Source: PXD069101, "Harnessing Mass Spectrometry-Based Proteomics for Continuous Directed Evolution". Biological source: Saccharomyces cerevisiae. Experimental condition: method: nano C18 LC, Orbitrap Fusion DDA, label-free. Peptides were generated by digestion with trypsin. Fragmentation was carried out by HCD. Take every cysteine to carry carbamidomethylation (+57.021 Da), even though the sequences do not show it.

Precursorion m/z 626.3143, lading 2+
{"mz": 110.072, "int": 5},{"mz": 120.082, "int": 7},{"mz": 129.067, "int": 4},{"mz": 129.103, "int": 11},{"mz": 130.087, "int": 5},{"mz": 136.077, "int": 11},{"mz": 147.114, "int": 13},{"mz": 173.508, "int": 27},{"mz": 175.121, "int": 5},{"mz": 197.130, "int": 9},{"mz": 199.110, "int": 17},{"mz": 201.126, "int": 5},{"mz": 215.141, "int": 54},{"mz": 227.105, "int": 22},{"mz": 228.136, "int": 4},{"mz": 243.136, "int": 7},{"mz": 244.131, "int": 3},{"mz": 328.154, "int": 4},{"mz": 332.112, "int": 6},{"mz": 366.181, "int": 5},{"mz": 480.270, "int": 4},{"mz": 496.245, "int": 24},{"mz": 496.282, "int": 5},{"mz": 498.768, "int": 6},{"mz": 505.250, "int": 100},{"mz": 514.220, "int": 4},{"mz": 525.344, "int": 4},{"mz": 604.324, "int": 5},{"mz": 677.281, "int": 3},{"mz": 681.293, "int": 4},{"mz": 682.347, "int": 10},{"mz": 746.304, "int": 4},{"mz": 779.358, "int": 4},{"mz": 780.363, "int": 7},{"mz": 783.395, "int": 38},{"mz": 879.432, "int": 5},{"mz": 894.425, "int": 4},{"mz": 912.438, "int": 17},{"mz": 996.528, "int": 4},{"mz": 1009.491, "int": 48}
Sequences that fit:
1) EIPETGEYSVK (99%)
Mods: none
Chemical formula: C55H86N12O21
Monoisotopic mass: 1250.6030 Da
Cleavage: one end was not made by the enzyme
Peaks accounted for: 129.103 = y1-H2O; 130.087 = y1-NH3; 136.077 = immonium Y; 147.114 = y1; 199.110 = internal PE-CO; 215.141 = a2; 227.105 = internal PE; 243.136 = b2; 328.154 = internal PET; 496.245 = y9-H2O++; 496.282 = y4; 505.250 = y9++; 514.220 = internal PETGE; 677.281 = internal PETGEY; 682.347 = y6; 783.395 = y7; 894.425 = y8-H2O; 912.438 = y8; 1009.491 = y9